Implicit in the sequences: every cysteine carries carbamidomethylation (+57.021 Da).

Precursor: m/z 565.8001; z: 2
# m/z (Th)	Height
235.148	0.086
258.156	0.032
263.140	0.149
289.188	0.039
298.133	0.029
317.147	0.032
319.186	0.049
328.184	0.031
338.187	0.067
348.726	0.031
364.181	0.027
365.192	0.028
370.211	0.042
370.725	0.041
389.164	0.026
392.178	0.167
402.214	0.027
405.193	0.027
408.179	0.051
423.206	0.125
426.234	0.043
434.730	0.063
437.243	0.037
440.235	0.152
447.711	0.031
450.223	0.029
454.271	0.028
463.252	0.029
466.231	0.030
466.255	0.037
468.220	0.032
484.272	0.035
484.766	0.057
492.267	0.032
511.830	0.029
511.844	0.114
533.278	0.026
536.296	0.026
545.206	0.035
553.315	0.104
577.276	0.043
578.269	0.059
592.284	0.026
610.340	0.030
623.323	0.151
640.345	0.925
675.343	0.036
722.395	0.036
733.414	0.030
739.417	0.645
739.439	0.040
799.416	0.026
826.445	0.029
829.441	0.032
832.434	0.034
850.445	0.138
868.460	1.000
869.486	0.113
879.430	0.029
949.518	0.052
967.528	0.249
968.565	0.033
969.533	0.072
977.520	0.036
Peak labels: 440.235 [y3+ +HQR], 553.315 [y4+ +I], 640.345 [y5+ +S], 739.417 [y6+ +V], 370.211 [y6++], 868.460 [y7+ +E], 434.730 [y7++], 967.528 [y8+ +V], 484.272 [y8++], 263.140 [b2+ +YV], 392.178 [b3+ +E], 578.269 [b5+ +VS], 423.206 [y3-NH3+], 536.296 [y4-NH3+], 623.323 [y5-NH3+], 722.395 [y6-NH3+], 850.445 [y7-H2O+], 949.518 [y8-H2O+], 235.148 [a2+], 364.181 [a3+], 328.184 [internal-VEV]
Best match: YVEVSIHQR
Estimated confidence: 99%
Mods: none | Mass error: -2.1 ppm | Explained intensity: 72% | Bond coverage: 6 of 8 | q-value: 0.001 | Source protein: Zona pellucida sperm-binding protein 4 (ZP4, Q9BH11) | Organism: Bos taurus | Cleavage: one end was not made by the enzyme | Order not fixed by the main ion series: H7-R9

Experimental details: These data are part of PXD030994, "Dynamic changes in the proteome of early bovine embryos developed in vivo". Species: Bos taurus. Proteolysis was carried out with trypsin. The mass spectrometer was timsTOF Pro.